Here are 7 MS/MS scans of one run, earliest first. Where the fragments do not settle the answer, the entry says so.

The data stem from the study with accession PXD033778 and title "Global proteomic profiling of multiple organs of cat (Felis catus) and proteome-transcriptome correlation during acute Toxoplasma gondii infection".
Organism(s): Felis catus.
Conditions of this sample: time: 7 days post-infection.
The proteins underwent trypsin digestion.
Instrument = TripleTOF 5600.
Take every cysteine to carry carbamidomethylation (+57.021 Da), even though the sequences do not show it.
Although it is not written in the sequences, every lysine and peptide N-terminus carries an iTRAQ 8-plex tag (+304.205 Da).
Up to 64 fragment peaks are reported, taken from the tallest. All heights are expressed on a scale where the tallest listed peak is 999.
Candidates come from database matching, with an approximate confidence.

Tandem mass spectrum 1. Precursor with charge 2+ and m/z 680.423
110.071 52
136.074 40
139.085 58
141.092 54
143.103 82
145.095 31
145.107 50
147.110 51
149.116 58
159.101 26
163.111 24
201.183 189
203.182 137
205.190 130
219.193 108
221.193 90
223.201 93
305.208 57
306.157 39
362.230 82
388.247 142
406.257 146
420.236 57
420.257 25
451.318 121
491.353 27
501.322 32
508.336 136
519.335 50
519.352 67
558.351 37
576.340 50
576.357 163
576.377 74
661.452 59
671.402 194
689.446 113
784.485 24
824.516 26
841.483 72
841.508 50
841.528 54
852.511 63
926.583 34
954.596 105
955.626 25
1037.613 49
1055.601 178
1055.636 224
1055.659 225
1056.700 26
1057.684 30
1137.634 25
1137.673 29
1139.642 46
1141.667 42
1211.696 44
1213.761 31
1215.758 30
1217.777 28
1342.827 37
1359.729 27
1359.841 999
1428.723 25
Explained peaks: 136.074 Y immonium, 406.257 b(1), 451.318 y(1), 491.353 a(2), 508.336 y(2), 519.352 b(2), 558.351 b(3)-H2O, 576.357 b(3), 661.452 a(4), 671.402 y(3), 689.446 b(4), 784.485 y(4), 824.516 a(5), 841.508 y(5), 852.511 b(5), 954.596 y(6), 1359.841 prec
Best match: TLGLYGK (prob. 70%) / TLGIYGK (prob. 25%)
Mass alone cannot separate the I and L versions.

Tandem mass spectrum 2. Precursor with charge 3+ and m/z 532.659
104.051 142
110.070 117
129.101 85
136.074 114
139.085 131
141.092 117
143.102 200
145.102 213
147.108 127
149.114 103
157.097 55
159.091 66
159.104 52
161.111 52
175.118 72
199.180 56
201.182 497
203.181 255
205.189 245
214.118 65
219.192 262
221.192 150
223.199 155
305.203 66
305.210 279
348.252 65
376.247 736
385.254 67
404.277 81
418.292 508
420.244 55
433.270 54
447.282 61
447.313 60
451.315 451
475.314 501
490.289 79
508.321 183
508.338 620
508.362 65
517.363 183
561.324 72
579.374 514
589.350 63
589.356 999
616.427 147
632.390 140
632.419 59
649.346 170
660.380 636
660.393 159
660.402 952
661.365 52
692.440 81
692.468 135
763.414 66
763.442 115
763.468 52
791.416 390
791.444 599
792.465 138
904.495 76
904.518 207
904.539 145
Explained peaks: 104.051 M immonium, 214.118 internal-VN, 305.210 whole tag, 348.252 a(1), 376.247 b(1), 447.313 a(2), 451.315 y(1), 475.314 b(2), 508.338 y(2), 561.324 y(8)^2+, 579.374 y(3), 589.356 b(3), 660.402 b(4), 692.468 y(4), 763.442 a(5), 791.444 b(5), 904.518 b(6)
Best match: AVNAMILAGK (prob. 99%)
Calculated monoisotopic mass: 1594.9690 Da; Source protein: BAR/IMD domain containing adaptor protein 2 like 1 (BAIAP2L1, A0ABI7WAD5); Location: 40-49

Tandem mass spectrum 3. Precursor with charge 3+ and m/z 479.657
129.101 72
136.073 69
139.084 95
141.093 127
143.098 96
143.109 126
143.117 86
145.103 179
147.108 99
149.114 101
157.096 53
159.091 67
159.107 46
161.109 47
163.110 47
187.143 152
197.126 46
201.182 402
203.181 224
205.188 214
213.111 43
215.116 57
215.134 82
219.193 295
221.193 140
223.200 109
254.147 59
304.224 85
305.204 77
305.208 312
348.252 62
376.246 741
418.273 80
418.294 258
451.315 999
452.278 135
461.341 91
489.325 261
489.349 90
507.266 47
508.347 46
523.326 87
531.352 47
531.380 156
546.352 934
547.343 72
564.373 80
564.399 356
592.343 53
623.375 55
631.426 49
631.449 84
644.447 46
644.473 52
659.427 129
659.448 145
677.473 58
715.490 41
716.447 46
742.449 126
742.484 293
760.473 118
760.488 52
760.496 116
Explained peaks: 348.252 a(1), 376.246 b(1), 451.315 y(1), 461.341 a(2), 489.325 b(2), 546.352 b(3), 564.399 y(2), 659.448 b(4), 677.473 y(3), 742.484 b(5)-H2O, 760.488 b(5)
Best match: ALGITLIK (prob. 98%)
Calculated monoisotopic mass: 1435.9588 Da; Source protein: Glycerol-3-phosphate dehydrogenase [NAD(+)] (GPD1L, A0ABI7WYZ4); Location: 115-122

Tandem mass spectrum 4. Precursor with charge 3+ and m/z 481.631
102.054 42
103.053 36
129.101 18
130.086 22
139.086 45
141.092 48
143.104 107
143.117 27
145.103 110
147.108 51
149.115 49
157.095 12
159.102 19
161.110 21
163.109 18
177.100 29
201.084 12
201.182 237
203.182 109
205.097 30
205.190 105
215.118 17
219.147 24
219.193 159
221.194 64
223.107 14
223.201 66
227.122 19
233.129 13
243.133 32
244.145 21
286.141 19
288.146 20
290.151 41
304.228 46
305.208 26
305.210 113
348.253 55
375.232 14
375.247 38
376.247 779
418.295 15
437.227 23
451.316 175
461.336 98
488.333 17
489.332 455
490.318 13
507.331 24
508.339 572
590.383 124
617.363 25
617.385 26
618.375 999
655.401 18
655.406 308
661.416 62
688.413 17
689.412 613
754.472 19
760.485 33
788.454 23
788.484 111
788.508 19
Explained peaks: 102.054 E immonium, 177.100 internal-FG-CO, 201.084 internal-EA, 205.097 internal-FG, 243.133 internal-LE, 305.210 whole tag, 348.253 a(1), 376.247 b(1), 451.316 y(1), 461.336 a(2), 489.332 b(2), 508.339 y(2), 590.383 a(3), 618.375 b(3), 655.406 y(3), 661.416 a(4), 689.412 b(4), 754.472 y(4), 760.485 a(5), 788.484 b(5)
Best match: ALEAVFGK (prob. 99%)
Calculated monoisotopic mass: 1441.8754 Da

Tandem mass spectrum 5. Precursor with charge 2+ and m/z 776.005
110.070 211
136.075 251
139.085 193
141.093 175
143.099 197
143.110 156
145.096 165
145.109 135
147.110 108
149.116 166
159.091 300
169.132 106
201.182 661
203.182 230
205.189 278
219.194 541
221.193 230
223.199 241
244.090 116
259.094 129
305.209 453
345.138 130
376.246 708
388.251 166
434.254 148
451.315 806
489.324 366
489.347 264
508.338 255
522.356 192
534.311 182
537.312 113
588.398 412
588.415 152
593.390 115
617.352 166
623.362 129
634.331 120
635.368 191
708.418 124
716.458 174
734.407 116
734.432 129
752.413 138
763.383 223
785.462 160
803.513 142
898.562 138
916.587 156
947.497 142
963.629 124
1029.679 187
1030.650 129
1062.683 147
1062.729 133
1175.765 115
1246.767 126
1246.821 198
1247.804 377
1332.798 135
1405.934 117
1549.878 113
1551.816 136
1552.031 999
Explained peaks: 376.246 b(1), 451.315 y(1), 489.324 b(2), 522.356 y(2), 588.398 b(3), 716.458 b(4), 898.562 b(6)-H2O, 916.587 b(6), 963.629 y(6), 1029.679 b(7), 1062.683 y(7), 1175.765 y(8)
Best match: ALVQSLLAK (prob. 99%)
Calculated monoisotopic mass: 1550.0017 Da; Source protein: ADP-ribosylhydrolase ARH3 (ADPRS, A0ABI7ZRU0); Location: 88-96

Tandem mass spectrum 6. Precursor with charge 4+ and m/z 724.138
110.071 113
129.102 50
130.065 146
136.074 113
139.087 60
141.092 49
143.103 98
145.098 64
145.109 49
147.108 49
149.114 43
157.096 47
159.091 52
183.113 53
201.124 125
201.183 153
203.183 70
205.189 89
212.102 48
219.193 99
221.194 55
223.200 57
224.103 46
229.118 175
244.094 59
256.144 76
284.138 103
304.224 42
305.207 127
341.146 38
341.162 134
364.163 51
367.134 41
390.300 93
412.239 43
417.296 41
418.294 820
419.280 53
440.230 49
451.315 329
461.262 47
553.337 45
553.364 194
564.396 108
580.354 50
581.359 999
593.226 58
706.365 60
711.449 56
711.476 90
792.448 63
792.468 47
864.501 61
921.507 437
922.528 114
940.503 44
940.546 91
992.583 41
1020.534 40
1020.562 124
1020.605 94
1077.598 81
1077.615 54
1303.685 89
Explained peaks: 110.071 H immonium, 129.102 internal-GV-CO, 136.074 Y immonium, 157.096 internal-GV, 159.091 W immonium, 201.124 internal-VE-CO, 212.102 internal-NP, 229.118 internal-VE, 256.144 internal-PW-CO, 284.138 internal-PW, 341.146 internal-ENP, 367.134 internal-HND, 390.300 a(1), 418.294 b(1), 440.230 internal-PWGV, 451.315 y(1), 553.364 a(2), 564.396 y(2), 581.359 b(2), 593.226 internal-PEHND, 711.476 y(3), 864.501 b(4), 921.507 b(5), 922.528 y(5)-H2O, 940.546 y(5), 992.583 a(6), 1020.562 b(6), 1077.598 y(6), 1303.685 y(8)
Best match: LYPWGVVEVENPEHNDFLK (prob. 99%)
Calculated monoisotopic mass: 2892.5272 Da; Source protein: Septin (SEPTIN2, A0ABI7XG04); Location: 300-318

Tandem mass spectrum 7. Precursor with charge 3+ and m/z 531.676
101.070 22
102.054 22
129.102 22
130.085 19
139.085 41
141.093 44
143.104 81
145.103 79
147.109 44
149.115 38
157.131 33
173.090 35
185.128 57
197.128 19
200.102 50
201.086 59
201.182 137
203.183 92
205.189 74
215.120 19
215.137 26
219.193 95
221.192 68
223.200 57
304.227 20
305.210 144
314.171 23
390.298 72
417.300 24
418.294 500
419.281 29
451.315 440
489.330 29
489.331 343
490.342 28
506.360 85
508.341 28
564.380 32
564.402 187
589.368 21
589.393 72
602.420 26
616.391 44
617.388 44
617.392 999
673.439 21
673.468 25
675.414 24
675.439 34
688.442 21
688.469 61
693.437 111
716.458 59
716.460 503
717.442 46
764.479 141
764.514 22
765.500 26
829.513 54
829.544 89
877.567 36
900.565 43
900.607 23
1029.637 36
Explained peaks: 102.054 E immonium, 390.298 a(1), 418.294 b(1), 451.315 y(1), 508.341 y(2), 602.420 b(3), 673.468 b(4)
Best match: ILAALEAVGK (prob. 60%)